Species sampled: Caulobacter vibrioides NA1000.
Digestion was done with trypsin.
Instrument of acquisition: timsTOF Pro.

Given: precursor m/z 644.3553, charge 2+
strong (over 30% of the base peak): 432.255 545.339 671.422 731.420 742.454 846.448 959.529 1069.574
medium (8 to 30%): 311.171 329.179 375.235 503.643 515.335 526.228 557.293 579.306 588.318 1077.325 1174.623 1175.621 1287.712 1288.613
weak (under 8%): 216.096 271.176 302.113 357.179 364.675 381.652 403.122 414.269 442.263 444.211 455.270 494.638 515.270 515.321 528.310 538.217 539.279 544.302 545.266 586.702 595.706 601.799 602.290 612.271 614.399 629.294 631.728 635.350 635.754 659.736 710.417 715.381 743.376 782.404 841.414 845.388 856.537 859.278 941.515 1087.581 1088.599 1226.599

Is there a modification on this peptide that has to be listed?
Modifications to report: none.

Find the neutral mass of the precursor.
Take the m/z, subtract 1.00728, multiply what remains by 2, and you get 1286.696 Da.

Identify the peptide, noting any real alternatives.
ISQLDWIGSIR
Reliability: near certain
Lower-ranked matches: none close

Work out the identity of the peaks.
* 432.255 = y4
* 731.420 = y6
* 846.448 = y7
* 959.529 = y8
* 545.339 = y5
* 1069.574 = y9-H2O
* 1287.712 = p
* 329.179 = b3
* 557.293 = b5
* 375.235 = y3
* 311.171 = b3-H2O
* 1175.621 = y10 iso1
* 1174.623 = y10
* 579.306 = y10-NH3++
* 528.310 = y5-NH3
* 414.269 = a4
* 544.302 = y9++
* 357.179 = internal QLD
* 743.376 = b6
* 1087.581 = y9
* 271.176 = y2-NH3
* 442.263 = b4
* 444.211 = internal SQLD
* 715.381 = a6
* 216.096 = internal SQ
* 635.350 = p-H2O++
* 302.113 = internal DW
* 539.279 = b5-H2O
* 941.515 = y8-H2O

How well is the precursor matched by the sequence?
From the calculated m/z, 644.3564, an error of -1.7 ppm follows.

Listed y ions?
y3, y4, y5, y6, y7, y8, y9 and y10.

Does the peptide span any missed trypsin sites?
None present.